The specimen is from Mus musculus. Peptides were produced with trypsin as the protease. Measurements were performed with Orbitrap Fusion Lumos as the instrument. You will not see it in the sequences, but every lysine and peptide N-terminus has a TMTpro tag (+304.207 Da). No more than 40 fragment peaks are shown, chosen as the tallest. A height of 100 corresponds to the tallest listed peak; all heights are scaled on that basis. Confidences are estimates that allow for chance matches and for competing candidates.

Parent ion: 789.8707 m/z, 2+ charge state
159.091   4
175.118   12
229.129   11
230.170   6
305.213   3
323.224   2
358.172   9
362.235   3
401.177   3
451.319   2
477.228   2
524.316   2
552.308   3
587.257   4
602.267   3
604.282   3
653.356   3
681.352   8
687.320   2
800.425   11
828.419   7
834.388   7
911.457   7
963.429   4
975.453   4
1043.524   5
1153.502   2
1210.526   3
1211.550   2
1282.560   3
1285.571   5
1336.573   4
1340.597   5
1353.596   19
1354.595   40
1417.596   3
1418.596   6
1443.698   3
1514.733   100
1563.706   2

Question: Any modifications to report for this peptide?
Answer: Yes, the peptide bears oxidation to kynurenine on W2 and oxidation on M5.

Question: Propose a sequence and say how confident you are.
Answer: GW(kyn)EFM(ox)WNER [highly likely]

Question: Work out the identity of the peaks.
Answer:
175.118: y1
800.425: a4
681.352: b3
828.419: b4
911.457: b5-64
834.388: y6-64
587.257: y4-17
963.429: y7-64
975.453: b5
159.091: immonium W
604.282: y4
305.213: intact tag
552.308: b2
653.356: a3
401.177: y3-17
362.235: b1
687.320: y5-64
1153.502: y8-64
524.316: a2

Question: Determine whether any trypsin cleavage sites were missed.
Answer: Missed cleavages: none.

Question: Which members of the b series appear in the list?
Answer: b1, b2, b3, b4 and b5.